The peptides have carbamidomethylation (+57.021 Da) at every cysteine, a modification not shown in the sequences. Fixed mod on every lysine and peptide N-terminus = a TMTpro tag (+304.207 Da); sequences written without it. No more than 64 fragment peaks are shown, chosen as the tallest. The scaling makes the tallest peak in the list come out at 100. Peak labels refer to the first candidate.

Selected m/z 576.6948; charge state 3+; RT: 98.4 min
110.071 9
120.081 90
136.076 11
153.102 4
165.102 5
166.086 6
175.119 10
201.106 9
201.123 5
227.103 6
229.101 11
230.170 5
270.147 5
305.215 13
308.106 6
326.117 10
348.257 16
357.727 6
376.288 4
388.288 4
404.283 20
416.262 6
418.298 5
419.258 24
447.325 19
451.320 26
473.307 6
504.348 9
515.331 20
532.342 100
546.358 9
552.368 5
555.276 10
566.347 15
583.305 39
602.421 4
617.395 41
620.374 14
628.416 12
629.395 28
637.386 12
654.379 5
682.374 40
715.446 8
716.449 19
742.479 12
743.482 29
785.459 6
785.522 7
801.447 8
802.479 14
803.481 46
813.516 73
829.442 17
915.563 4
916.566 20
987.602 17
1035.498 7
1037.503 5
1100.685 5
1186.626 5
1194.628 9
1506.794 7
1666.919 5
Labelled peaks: y1 at 175.119 | y3 at 416.262 | y4 at 515.331 | y5 at 628.416 | y6 at 715.446 | y7 at 802.479 | y8 at 915.563 | b1 at 419.258 | b2 at 532.342 | b3 at 629.395 | b4 at 742.479 | b5 at 813.516 | y7-NH3 at 785.459 | a2 at 504.348 | a5 at 785.522 | whole tag at 305.215
Putative peptide: NLPLALSSLVQLR (secure)
Mods: only the fixed ones
Theoretical neutral mass: 1727.0630 Da
Bond coverage: 11 of 12
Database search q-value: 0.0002
Organism: Rattus norvegicus

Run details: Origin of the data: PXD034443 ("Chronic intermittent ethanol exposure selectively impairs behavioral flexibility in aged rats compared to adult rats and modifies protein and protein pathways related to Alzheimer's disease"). organism=Rattus norvegicus. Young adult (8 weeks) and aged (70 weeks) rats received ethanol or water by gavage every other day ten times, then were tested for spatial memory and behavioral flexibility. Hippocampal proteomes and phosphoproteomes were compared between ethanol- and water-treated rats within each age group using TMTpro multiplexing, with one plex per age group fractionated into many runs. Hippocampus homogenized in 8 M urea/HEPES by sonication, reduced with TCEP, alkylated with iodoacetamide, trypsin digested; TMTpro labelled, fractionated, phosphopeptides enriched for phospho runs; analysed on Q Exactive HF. Experimental condition: material: hippocampus; time: aged (70 weeks old at start); tmt mix: ethanol gavage and water gavage rats; fraction: 4. Digestion was done with trypsin. The spectra were recorded on Q Exactive HF.